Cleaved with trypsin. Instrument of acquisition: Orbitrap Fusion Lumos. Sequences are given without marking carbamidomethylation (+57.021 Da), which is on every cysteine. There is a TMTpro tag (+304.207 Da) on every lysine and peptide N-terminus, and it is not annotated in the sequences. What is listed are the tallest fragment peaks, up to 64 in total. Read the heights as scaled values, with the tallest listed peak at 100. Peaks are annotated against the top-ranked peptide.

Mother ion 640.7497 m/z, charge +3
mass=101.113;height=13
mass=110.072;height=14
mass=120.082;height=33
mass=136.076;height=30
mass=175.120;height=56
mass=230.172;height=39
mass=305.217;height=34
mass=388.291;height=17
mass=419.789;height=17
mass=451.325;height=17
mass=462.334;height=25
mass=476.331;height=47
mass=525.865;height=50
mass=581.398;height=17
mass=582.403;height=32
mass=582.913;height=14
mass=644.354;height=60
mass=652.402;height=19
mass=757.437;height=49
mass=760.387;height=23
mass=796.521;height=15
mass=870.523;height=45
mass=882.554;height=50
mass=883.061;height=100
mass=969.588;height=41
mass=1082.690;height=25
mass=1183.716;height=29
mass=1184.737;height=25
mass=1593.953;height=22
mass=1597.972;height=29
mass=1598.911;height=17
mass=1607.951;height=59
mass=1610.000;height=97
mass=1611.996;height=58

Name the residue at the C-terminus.
Arginine (R)

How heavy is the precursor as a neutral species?
Neutral mass: 1919.227 Da; formula: (m/z − 1.00728) × 3.

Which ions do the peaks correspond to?
175.120 (y1), 305.217 (intact tag), 419.789 (b2^2+), 476.331 (b3^2+), 525.865 (b4^2+), 582.403 (b5^2+), 644.354 (y7), 757.437 (y8), 870.523 (y9), 969.588 (y10), 1183.716 (y12)

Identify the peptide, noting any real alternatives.
KTLVLIGAQGVGR, probability 99%

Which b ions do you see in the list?
b2, b3, b4 and b5.

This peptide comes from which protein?
Protein PALS2 (Pals2, Q9JLB0), residues 352 to 364 (other genes whose proteins hold it: 1).

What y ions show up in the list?
y1, y7, y8, y9, y10 and y12.

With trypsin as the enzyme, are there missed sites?
Missed cleavages: 1; C-terminal to K1.